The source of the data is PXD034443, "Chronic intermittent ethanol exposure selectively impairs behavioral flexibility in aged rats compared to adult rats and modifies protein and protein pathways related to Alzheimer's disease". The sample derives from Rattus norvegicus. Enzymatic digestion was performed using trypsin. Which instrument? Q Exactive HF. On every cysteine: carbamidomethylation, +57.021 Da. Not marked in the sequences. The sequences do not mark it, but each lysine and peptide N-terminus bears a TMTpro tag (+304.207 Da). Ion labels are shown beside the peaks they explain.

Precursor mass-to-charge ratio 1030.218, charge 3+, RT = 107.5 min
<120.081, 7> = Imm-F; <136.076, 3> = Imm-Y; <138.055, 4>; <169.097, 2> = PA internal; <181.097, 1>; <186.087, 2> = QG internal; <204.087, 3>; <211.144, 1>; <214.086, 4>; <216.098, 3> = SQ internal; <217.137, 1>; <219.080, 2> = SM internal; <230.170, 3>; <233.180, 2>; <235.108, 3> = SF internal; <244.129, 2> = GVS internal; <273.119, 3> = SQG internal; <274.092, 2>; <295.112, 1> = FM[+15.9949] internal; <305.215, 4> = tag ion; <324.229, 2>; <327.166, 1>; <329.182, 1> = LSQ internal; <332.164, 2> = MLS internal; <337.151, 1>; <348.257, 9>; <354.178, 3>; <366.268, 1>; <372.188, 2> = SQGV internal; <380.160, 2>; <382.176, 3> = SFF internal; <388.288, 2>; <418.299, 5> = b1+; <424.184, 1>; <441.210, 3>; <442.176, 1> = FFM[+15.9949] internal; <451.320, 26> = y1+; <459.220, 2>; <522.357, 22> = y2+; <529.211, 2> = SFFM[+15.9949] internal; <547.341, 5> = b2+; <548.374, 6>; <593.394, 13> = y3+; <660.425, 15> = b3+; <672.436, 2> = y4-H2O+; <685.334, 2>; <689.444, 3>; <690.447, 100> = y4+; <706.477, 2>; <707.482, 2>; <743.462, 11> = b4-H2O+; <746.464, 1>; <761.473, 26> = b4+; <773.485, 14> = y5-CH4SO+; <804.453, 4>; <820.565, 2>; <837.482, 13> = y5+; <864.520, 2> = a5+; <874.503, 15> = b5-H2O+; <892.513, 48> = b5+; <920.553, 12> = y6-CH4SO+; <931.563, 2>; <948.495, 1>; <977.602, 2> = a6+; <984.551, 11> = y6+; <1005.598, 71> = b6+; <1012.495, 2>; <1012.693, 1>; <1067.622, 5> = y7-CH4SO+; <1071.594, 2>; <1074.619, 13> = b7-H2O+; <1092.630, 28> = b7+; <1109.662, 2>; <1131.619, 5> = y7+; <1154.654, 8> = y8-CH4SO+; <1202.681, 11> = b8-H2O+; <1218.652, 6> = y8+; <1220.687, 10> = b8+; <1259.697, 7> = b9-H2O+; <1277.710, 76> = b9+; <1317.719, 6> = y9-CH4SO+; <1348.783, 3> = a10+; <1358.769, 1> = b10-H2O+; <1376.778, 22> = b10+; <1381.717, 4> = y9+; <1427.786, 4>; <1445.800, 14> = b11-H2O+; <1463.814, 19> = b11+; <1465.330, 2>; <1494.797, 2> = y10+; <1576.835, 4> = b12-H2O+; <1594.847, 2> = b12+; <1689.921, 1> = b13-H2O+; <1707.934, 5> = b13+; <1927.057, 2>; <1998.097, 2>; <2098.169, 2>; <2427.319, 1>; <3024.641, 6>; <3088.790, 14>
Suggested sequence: LEITMLSQGVSMLYSFFM[+15.9949]PAAK
Match confidence: high, 99%
Could also be: nothing close
PTMs: oxidation on M18
Chemical formula: C129[13C]14H228N26[15N]4O38S3
Theoretical neutral mass: 3087.6344 Da
Matched intensity: 86%
Cleavages seen: 21 of 21
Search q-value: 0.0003
Source protein: Ubiquitin-like modifier-activating enzyme 1 (Uba1, Q5U300)
Species: Rattus norvegicus
Measured neutral mass: 3087.632 Da